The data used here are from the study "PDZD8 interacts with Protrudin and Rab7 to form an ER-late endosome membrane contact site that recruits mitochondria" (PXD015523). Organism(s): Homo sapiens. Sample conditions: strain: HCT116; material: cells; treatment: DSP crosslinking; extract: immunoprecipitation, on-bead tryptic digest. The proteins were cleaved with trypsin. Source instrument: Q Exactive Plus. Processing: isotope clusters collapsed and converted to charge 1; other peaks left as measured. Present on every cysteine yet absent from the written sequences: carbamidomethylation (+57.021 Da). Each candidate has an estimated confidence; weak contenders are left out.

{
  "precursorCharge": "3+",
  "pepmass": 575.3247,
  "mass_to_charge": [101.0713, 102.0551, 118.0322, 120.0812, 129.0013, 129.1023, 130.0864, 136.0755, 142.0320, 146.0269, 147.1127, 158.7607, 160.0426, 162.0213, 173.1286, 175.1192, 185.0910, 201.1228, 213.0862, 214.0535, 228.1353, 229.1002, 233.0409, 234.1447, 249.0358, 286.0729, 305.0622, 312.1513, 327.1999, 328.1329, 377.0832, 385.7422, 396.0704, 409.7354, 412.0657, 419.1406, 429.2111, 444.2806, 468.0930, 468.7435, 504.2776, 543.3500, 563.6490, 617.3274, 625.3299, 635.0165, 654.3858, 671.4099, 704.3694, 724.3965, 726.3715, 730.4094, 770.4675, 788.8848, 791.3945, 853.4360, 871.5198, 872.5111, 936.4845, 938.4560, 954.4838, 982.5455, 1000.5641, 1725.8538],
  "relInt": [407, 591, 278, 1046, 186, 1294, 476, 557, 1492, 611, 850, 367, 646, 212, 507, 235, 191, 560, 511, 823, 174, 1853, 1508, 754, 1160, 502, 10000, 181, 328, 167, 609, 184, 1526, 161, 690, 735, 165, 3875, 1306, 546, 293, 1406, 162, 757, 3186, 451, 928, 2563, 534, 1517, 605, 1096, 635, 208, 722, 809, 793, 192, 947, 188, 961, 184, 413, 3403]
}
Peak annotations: 147.11: y1 +K | 234.14: y2 +S | 444.28: y4 +PL | 543.35: y5 +V | 671.41: y6 +Q | 770.47: y7 +V | 385.74: y7++ | 871.52: y8 +T | 1000.56: y9 +E | 429.21: b4 | 625.33: b6 +PV | 724.40: b7 +V | 853.44: b8 +E | 954.48: b9 +T | 129.10: y1-H2O | 130.09: y1-NH3 | 654.39: y6-NH3 | 327.20: y6-H2O++ | 982.55: y9-H2O | 936.48: b9-H2O | 468.74: b9-H2O++ | 101.07: immonium Q | 102.06: immonium E
Best hit: KENGPVVETVQVPLSK
Confidence: confident
Modifications: none; Monoisotopic mass: 1722.9516 Da; Explained intensity: 39%; Cleavages seen: 10 of 15; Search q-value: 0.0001; Source protein: Polyribonucleotide nucleotidyltransferase 1, mitochondrial (PNPT1, Q8TCS8); Location: 601-616; Taxon: Homo sapiens; Residues whose order the peaks leave open: K1-G4, P5-V6, P13-L14